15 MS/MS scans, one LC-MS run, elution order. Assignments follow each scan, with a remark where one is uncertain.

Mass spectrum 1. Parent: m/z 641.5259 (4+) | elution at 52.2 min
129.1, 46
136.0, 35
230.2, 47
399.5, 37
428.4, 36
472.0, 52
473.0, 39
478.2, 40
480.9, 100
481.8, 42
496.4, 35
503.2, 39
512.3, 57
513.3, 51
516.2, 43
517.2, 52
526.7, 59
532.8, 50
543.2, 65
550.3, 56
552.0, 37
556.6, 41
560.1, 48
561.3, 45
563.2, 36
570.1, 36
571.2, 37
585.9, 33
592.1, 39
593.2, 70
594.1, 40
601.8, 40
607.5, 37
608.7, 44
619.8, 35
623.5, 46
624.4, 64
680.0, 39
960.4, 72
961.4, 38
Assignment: DFHNENTN[Deamidated]NTQESAPNTDDRDK
Posterior probability: 10%
Other contenders: DFHNEN[Deamidated]TNNTQESAPNTDDRDK, 10%; DFHNENTNN[Deamidated]TQESAPNTDDRDK, 10%; DFHN[Deamidated]ENTNNTQESAPNTDDRDK, 10%
The peaks do not settle the modification site.
Measured neutral mass: 2562.074 Da
Explained peaks (top candidate):
129.1 → y1-18
624.4 → y11^2
960.4 → y8
961.4 → y8 isotope

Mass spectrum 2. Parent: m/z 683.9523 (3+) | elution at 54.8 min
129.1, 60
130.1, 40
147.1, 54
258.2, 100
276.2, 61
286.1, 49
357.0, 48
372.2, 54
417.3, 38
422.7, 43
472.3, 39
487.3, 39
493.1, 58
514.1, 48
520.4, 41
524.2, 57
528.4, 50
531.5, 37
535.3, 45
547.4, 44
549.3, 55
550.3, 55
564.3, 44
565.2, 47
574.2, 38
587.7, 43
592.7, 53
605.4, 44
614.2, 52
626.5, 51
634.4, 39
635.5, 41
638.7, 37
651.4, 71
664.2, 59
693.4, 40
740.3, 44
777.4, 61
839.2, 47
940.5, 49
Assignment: SDTAGHDS[Phospho]ANHVIDASDEK picked at isotope +1
Posterior probability: 35%
Other contenders: S[Phospho]DTAGHDSANHVIDASDEK picked at isotope +1, 35%; SDT[Phospho]AGHDSANHVIDASDEK picked at isotope +1, 15%
The peaks do not settle the modification site.
Measured neutral mass: 2048.835 Da (M+1 peak)
Explained peaks (top candidate):
129.1 → y1-18
147.1 → y1
276.2 → y2
286.1 → b3-18
549.3 → y5
564.3 → y10^2
651.4 → prec-98^3
664.2 → y6
693.4 → b13^2
777.4 → y7

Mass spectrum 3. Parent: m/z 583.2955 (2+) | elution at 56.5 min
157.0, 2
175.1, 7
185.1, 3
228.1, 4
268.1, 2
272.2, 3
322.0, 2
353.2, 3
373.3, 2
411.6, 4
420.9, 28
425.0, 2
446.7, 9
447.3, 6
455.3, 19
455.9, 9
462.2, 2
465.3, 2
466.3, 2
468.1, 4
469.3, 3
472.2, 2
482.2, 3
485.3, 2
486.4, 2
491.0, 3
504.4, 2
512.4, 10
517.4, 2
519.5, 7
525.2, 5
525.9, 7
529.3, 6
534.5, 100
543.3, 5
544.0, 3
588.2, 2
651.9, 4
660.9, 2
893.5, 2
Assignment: S[Phospho]ASPTLPTRR
Posterior probability: 40%
Measured neutral mass: 1164.576 Da
Explained peaks:
157.0 → y1-18
175.1 → y1
228.1 → b3-98
420.9 → y7^2
455.3 → y8-18^2
512.4 → y4-17
529.3 → y4
534.5 → prec-98^2
893.5 → b9-98

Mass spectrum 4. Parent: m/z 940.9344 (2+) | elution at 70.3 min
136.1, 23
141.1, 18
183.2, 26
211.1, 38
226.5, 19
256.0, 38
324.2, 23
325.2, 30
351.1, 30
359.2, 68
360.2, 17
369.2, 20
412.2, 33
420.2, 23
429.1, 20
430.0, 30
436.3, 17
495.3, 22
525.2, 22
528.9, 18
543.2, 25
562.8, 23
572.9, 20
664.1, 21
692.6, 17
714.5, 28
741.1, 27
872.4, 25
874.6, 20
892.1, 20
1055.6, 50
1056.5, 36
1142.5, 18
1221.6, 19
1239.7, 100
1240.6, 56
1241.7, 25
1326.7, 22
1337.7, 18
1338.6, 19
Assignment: LPASSSPSPSPTSSAS[Phospho]PSR picked at isotope +1
Posterior probability: 60%
Other contenders: LPASSSPSPSPTSS[Phospho]ASPSR picked at isotope +1, 10%; LPASSSPSPS[Phospho]PTSSASPSR picked at isotope +1, 10%; LPASSSPSPSPTS[Phospho]SASPSR picked at isotope +1, 10%
The peaks do not settle the modification site.
Measured neutral mass: 1879.854 Da (M+1 peak)
Explained peaks (top candidate):
183.2 → a2
211.1 → b2
351.1 → b4-18
359.2 → y3
360.2 → y3 isotope
369.2 → b4
436.3 → y9-98^2
525.2 → b6-18
528.9 → y10^2
543.2 → b6
664.1 → y14-98^2
872.4 → y8
1055.6 → y11-98
1056.5 → y10
1142.5 → y12-98
1239.7 → y13-98
1326.7 → y14-98
1337.7 → y13

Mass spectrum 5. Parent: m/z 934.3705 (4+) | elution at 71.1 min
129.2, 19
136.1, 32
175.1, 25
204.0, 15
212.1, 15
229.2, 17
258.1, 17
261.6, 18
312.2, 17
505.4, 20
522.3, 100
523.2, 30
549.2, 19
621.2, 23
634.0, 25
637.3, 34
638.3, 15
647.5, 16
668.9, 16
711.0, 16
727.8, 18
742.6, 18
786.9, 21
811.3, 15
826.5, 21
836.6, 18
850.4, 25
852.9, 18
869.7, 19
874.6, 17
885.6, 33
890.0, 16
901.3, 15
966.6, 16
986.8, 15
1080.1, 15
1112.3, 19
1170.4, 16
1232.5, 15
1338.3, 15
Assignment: SGSTTDDDKGSDKEDVM[Oxidation]GDGS[Phospho]NDDDEDNVDPLHR picked at isotope +1
Posterior probability: 15%
Other contenders: SGSTTDDDKGS[Phospho]DKEDVM[Oxidation]GDGSNDDDEDNVDPLHR picked at isotope +1, 15%; SGS[Phospho]TTDDDKGSDKEDVM[Oxidation]GDGSNDDDEDNVDPLHR picked at isotope +1, 10%; S[Phospho]GSTTDDDKGSDKEDVM[Oxidation]GDGSNDDDEDNVDPLHR picked at isotope +1, 5%
The peaks do not settle the modification site.
Measured neutral mass: 3733.453 Da (M+1 peak)
Explained peaks (top candidate):
175.1 → y1
204.0 → a3
261.6 → y4^2
312.2 → y2
522.3 → y4
523.2 → y4 isotope
549.2 → b6
637.3 → y5
638.3 → y5 isotope
727.8 → b21^3
850.4 → y7
966.6 → y17-18^2

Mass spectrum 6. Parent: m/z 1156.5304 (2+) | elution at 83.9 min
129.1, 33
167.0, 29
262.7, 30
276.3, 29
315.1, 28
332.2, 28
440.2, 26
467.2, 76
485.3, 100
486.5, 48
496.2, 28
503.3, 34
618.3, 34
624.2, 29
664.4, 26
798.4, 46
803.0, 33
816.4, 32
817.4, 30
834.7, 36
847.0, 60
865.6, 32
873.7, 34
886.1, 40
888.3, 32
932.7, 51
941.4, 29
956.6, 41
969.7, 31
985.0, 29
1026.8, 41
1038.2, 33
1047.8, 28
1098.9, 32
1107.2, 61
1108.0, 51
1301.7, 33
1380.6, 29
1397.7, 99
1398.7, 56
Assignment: KGESTPPHPPENLSSS[Phospho]FYEK picked at isotope +1
Posterior probability: 35%
Other contenders: KGESTPPHPPENLSS[Phospho]SFYEK picked at isotope +1, 30%; KGESTPPHPPENLS[Phospho]SSFYEK picked at isotope +1, 15%
The peaks do not settle the modification site.
Measured neutral mass: 2311.046 Da (M+1 peak)
Explained peaks (top candidate):
129.1 → y1-18
276.3 → y2
315.1 → b3
485.3 → b5-18
503.3 → b5
816.4 → b8-18
888.3 → b17-98^2
969.7 → b18-98^2
1107.2 → prec-98^2
1380.6 → y11

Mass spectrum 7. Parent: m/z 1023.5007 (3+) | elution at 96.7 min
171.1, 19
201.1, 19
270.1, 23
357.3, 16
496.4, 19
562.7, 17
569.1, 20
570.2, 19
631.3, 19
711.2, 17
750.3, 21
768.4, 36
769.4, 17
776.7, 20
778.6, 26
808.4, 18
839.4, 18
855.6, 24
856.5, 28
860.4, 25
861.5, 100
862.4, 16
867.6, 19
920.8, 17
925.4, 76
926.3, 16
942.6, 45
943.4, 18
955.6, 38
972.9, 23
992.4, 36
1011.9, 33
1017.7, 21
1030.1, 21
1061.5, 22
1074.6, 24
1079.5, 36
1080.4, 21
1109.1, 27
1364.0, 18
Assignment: LSSLSASTSNIS[Phospho]PSTSSTSISHSPTPANLR picked at isotope +1
Posterior probability: 25%
Other contenders: LSS[Phospho]LSASTSNISPSTSSTSISHSPTPANLR picked at isotope +1, 15%; LSSLSASTSNISPSTSSTS[Phospho]ISHSPTPANLR picked at isotope +1, 10%
The peaks do not settle the modification site.
Measured neutral mass: 3067.480 Da (M+1 peak)
Explained peaks (top candidate):
201.1 → b2
270.1 → b3-18 or y2-18
768.4 → y7
769.4 → y7 isotope
808.4 → y23^3
855.6 → y8
920.8 → y18^2
992.4 → y9
1011.9 → y20-98^2
1061.5 → b11
1079.5 → y10
1080.4 → y10 isotope

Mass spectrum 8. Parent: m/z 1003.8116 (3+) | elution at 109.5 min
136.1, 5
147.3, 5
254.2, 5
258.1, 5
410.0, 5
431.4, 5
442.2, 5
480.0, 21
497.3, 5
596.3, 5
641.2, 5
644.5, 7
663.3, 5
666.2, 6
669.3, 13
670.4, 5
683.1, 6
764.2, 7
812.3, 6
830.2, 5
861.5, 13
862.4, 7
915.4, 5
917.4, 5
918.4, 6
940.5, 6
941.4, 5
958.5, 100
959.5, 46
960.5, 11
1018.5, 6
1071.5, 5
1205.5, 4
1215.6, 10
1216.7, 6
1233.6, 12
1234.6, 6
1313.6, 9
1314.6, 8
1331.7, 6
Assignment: TRTQS[Phospho]ISFDNTPSSTSFIPPTNSVSEK picked at isotope +1
Posterior probability: 25%
Other contenders: TRTQSIS[Phospho]FDNTPSSTSFIPPTNSVSEK picked at isotope +1, 20%; T[Phospho]RTQSISFDNTPSSTSFIPPTNSVSEK picked at isotope +1, 20%; TRT[Phospho]QSISFDNTPSSTSFIPPTNSVSEK picked at isotope +1, 15%
The peaks do not settle the modification site.
Measured neutral mass: 3008.413 Da (M+1 peak)
Explained peaks (top candidate):
147.3 → y1
431.4 → y8^2
480.0 → y9^2
663.3 → y6
669.3 → b6-98
670.4 → b6-98 isotope
764.2 → y7
861.5 → y8
862.4 → y8 isotope
940.5 → y9-18
958.5 → y9
959.5 → y9 isotope
1018.5 → b9-98
1071.5 → y10
1233.6 → b11-98
1234.6 → b11-98 isotope
1313.6 → b11-18
1331.7 → b11

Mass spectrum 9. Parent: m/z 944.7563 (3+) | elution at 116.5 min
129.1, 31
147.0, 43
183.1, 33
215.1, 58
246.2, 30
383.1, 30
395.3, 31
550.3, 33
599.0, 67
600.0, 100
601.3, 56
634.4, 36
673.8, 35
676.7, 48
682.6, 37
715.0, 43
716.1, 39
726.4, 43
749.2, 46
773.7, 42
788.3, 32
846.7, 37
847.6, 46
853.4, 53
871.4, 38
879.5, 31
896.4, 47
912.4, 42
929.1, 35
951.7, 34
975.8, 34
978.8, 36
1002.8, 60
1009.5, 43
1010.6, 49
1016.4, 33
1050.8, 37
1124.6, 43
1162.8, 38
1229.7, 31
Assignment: EALHS[Phospho]PLADGDM[Oxidation]NEMNVPVDPLENK picked at isotope +1
Posterior probability: 40%
Other contenders: EALHS[Phospho]PLADGDMNEM[Oxidation]NVPVDPLENK picked at isotope +1, 30%
The peaks do not settle the modification site.
Measured neutral mass: 2831.247 Da (M+1 peak)
Explained peaks (top candidate):
147.0 → y1
600.0 → y5 or b5-18
715.0 → b6 or y6
1002.8 → y18^2
1009.5 → b18^2
1010.6 → y9
1124.6 → y10

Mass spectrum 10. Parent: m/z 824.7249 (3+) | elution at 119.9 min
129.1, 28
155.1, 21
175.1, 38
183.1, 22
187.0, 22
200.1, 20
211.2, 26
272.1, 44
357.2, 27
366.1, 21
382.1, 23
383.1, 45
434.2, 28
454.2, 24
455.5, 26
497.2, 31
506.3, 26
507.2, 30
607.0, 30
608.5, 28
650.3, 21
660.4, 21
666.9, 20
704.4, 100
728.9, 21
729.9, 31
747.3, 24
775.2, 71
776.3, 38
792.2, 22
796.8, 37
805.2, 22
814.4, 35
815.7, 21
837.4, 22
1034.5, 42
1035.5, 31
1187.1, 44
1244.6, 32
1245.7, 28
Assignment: AMSLQS[Phospho]FPNGNPLMQAPTPHPR picked at isotope +1
Posterior probability: 40%
Other contenders: AMS[Phospho]LQSFPNGNPLMQAPTPHPR picked at isotope +1, 40%; AMSLQS[Phospho]FPN[Deamidated]GNPLMQAPTPHPR, 10%
Measured neutral mass: 2471.153 Da (M+1 peak)
Explained peaks (top candidate):
175.1 → y1
272.1 → y2
506.3 → y4
704.4 → y6
747.3 → b7-98
1034.5 → y9
1035.5 → y9 isotope
1244.6 → y11
1245.7 → y11 isotope

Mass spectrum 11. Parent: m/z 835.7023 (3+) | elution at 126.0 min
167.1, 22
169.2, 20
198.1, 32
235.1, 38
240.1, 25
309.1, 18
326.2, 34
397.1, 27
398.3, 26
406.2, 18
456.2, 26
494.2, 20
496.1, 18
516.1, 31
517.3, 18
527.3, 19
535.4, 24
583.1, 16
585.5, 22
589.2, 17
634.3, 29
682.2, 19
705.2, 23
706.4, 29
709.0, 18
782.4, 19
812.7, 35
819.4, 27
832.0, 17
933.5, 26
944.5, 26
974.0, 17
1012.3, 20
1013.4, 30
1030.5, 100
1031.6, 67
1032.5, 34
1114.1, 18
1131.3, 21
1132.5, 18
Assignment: DFQS[Phospho]PTTALSNMTPNNAVEDSGK picked at isotope +1
Posterior probability: 70%
Other contenders: DFQSPTTALS[Phospho]NMTPNNAVEDSGK picked at isotope +1, 5%
The peaks do not settle the modification site.
Measured neutral mass: 2504.085 Da (M+1 peak)
Explained peaks (top candidate):
235.1 → a2
406.2 → y4
535.4 → y5
634.3 → y6
705.2 → y7
819.4 → y8
933.5 → y9
974.0 → y19^2
1030.5 → y10
1031.6 → y10 isotope

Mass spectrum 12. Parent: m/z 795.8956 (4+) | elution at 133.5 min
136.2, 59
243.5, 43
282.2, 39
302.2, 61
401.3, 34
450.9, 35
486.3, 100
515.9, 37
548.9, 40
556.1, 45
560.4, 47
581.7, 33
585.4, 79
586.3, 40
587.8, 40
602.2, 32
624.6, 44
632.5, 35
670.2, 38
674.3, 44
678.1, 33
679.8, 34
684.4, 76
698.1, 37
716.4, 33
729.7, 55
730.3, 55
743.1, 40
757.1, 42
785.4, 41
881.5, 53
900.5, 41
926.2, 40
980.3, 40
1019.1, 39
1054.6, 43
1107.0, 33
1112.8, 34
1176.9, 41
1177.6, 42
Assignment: TATISAES[Phospho]PPPLQYNAPPSYNDTVVPLTR picked at isotope +1
Posterior probability: 40%
Other contenders: T[Phospho]ATISAESPPPLQYNAPPSYNDTVVPLTR picked at isotope +1, 15%; TATIS[Phospho]AESPPPLQYNAPPSYNDTVVPLTR picked at isotope +1, 15%; TATISAESPPPLQY[Phospho]NAPPSYNDTVVPLTR picked at isotope +1, 10%
The peaks do not settle the modification site.
Measured neutral mass: 3179.553 Da (M+1 peak)
Explained peaks (top candidate):
136.2 → imm. Y
450.9 → y8^2
486.3 → y4
585.4 → y5
586.3 → y5 isotope
674.3 → b7
684.4 → y6
785.4 → y7
900.5 → y8
1177.6 → y10

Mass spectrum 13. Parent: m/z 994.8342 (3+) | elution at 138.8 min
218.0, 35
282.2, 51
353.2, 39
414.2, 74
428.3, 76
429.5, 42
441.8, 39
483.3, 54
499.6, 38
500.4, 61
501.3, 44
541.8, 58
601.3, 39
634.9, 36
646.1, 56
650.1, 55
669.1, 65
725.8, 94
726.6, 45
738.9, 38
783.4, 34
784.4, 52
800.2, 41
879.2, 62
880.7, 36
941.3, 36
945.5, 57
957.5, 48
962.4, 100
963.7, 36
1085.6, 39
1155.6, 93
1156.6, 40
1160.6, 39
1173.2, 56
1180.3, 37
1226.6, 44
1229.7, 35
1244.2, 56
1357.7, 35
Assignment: AFLS[Phospho]PSTQLVPTNTSTTPLSGSLTPNNR picked at isotope +1
Posterior probability: 55%
Other contenders: AFLSPS[Phospho]TQLVPTNTSTTPLSGSLTPNNR picked at isotope +1, 10%; AFLSPST[Phospho]QLVPTNTSTTPLSGSLTPNNR picked at isotope +1, 5%
The peaks do not settle the modification site.
Measured neutral mass: 2981.481 Da (M+1 peak)
Explained peaks (top candidate):
500.4 → y4
601.3 → y5
784.4 → b7
945.5 → y9
1085.6 → b22-98^2
1155.6 → y11
1156.6 → y11 isotope
1357.7 → y13

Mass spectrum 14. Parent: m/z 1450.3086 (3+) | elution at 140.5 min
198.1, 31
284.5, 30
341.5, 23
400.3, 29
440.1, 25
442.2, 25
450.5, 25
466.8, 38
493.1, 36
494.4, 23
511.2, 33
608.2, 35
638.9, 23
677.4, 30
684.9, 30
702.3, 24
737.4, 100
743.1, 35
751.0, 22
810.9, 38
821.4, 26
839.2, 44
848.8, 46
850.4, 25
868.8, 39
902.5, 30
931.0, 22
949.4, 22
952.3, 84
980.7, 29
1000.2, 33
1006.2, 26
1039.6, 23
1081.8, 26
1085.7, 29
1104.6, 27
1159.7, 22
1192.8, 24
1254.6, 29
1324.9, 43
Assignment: DNTGNLSHIPGEWEAT[Phospho]PATASTDVLSNET[Phospho]TEVIEDGSTTK picked at isotope +1
Posterior probability: 20%
Other contenders: DNTGNLSHIPGEWEAT[Phospho]PATASTDVLSNETT[Phospho]EVIEDGSTTK picked at isotope +1, 15%; DNTGNLSHIPGEWEAT[Phospho]PATASTDVLS[Phospho]NETTEVIEDGSTTK picked at isotope +1, 15%
The peaks do not settle the modification site.
Measured neutral mass: 4347.904 Da (M+1 peak)
Explained peaks (top candidate):
493.1 → y5
608.2 → y6
702.3 → b7
737.4 → y7
839.2 → b8
850.4 → y8
902.5 → y16^2
949.4 → y9
952.3 → b9

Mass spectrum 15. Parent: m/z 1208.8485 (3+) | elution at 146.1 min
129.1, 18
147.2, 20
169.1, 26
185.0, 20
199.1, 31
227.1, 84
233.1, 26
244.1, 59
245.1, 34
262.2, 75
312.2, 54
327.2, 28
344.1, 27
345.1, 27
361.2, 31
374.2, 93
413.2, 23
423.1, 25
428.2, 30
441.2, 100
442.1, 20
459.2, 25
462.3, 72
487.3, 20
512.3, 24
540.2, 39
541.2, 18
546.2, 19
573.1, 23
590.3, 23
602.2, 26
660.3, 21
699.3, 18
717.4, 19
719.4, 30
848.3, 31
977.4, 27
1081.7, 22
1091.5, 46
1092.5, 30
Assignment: DQTTSYEPVDEVPEFIDDADS[Phospho]VNEEEQTVDK picked at isotope +1
Posterior probability: 65%
Other contenders: DQTTS[Phospho]YEPVDEVPEFIDDADSVNEEEQTVDK picked at isotope +1, 15%
The peaks do not settle the modification site.
Measured neutral mass: 3623.524 Da (M+1 peak)
Explained peaks (top candidate):
129.1 → y1-18
147.2 → y1
227.1 → b2-17
244.1 → b2
262.2 → y2
327.2 → b3-18
344.1 → y3-17
345.1 → b3
361.2 → y3
413.2 → b7^2
428.2 → b4-18
462.3 → y4
590.3 → y5
719.4 → y6
848.3 → y7
977.4 → y8
1081.7 → y19-98^2 or y18^2
1091.5 → y9
1092.5 → y9 isotope

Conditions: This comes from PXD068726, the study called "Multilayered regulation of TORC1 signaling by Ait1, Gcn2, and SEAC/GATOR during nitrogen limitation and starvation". Taxonomy: Saccharomyces cerevisiae. Protein cleavage by trypsin. Measurements were performed with Orbitrap Fusion Lumos as the instrument. Fragment tolerance: 0.5 m/z.